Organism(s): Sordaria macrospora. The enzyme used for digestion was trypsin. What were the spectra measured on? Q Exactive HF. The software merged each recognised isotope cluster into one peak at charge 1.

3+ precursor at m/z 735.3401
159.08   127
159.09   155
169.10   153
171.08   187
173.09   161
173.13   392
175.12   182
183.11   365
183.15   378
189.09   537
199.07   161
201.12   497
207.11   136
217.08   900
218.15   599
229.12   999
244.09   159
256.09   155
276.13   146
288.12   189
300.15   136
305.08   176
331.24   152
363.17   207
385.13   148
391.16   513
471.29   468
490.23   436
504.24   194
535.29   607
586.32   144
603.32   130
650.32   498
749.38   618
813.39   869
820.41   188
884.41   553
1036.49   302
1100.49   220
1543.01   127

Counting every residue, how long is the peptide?
Residues: 21.

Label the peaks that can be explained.
218.15 → y2
331.24 → y3
535.29 → y5
650.32 → y6
813.39 → y7
884.41 → y8
1100.49 → y10
229.12 → b2
300.15 → b3
504.24 → b5
603.32 → b6
471.29 → y5-CH4SO
586.32 → y6-CH4SO
749.38 → y7-CH4SO
1036.49 → y10-CH4SO
201.12 → a2
189.09 → internal DT-CO
199.07 → internal DT-H2O
217.08 → internal DT
244.09 → internal DAG
276.13 → internal AGF
288.12 → internal SEA
391.16 → internal DAGF

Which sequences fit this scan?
{"IDAGFVEGDTVSEAYDGM[Oxidation]IAK": "99%"}

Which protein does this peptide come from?
Uncharacterized protein (SMACR_01282, A0A8S8ZXI4), residues 424 to 444.